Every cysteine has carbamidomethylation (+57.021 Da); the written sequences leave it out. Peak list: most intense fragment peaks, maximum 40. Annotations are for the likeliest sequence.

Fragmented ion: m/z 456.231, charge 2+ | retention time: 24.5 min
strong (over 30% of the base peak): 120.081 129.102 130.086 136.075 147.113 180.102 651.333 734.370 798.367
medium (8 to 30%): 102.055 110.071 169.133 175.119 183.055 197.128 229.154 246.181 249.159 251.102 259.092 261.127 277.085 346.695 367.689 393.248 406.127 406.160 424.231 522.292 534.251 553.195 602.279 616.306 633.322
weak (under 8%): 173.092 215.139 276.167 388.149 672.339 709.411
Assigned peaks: imm(E) (102.055), imm(F) (120.081), y1-H2O (129.102), y1-NH3 (130.086), y1 (147.113), b2-CH4SO (197.128), y2-NH3 (229.154), y2 (246.181), b2 (261.127), int EEF-H2O (388.149), y3 (393.248), int M(ox)EE (406.127), int EEF (406.160), precursor-CH4SO²⁺ (424.231), y4 (522.292), int M(ox)EEF (553.195), b5-CH4SO (602.279), y5-H2O (633.322), y5 (651.333), y6-CH4SO (734.370), y6 (798.367)
Candidates, best first: {"LM(ox)EEFVK": "99%"}
Modifications: oxidation on M2
Intensity explained: 60%
Backbone bonds with an ion: 6 of 6
Protein match: LIM and cysteine-rich domains protein 1 (LMCD1, Q9NZU5)
Residues: 181-187
Precursor neutral mass: 910.447 Da
Order taken from the database: none

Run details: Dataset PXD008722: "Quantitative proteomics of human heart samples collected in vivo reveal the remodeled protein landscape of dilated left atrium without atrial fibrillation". Sample origin: Homo sapiens. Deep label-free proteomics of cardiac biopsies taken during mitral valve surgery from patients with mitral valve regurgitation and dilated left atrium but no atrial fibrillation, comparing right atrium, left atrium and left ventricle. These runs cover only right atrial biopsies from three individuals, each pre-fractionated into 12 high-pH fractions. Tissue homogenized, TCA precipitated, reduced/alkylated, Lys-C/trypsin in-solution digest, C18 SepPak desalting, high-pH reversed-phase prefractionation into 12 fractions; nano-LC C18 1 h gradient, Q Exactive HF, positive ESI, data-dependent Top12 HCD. Recorded for this sample: material: right atrium biopsy; clinical group: mitral valve regurgitation; fraction: 4. Digestion: trypsin. Peptides were fragmented with HCD.